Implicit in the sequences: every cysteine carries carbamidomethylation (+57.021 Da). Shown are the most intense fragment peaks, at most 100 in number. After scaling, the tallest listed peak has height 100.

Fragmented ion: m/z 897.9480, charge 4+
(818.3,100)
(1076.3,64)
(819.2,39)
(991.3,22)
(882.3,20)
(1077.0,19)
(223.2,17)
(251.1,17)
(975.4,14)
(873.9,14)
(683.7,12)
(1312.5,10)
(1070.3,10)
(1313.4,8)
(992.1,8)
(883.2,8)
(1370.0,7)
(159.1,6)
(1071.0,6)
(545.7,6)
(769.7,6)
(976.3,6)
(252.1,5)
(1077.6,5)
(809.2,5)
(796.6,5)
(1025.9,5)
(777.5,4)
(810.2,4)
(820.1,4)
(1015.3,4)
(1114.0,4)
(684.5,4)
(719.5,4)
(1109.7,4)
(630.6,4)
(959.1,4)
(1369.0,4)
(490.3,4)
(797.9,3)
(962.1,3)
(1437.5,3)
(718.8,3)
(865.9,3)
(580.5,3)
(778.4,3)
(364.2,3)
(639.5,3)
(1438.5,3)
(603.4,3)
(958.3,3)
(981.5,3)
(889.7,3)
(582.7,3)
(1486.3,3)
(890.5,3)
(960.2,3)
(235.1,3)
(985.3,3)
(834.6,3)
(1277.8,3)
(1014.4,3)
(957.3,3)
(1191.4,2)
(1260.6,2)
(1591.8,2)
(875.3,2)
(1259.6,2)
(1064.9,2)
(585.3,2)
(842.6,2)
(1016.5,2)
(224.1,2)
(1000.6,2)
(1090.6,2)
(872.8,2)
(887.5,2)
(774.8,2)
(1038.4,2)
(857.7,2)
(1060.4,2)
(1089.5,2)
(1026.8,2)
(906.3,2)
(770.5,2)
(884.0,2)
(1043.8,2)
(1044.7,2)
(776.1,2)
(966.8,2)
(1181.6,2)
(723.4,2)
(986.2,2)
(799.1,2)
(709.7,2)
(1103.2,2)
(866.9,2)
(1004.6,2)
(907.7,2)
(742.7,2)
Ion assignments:
159.1,Imm-W
223.2,a2+
251.1,b2+
364.2,b3+
683.7,y12++
818.3,y15++
873.9,y16-NH3++
882.3,y16++
975.4,y17++
981.5,y8-H2O+
991.3,y27+++
1070.3,y30-H2O+++ or y30-NH3+++
1077.0,b20++
1312.5,y24++
1437.5,y26++
Sequence: SYIPSAPHLGGENESTWQPTAPVAVQSPCVRPR
Probability correct: 99%
Other candidates: none
Elemental formula: C157H242N46O49S
Calculated mass: 3587.7579 Da
Backbone bonds with an ion: 10 of 32
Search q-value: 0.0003
Protein match: Alveolin domain containing intermediate filament IMC9 (ALV6, S8EUK4)
Position in protein: 29-61
Taxon: Toxoplasma gondii
Order not fixed by the main ion series: S1-Y2, P4-A6, H8-L9, G10-T16, P19-T20, P22-R33

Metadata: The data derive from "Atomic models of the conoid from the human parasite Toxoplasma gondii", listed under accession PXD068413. The sample analysed here came from Toxoplasma gondii. Digestion of the proteins employed trypsin. These spectra were measured on Orbitrap Eclipse. Fragment m/z values are accurate only to about 0.5.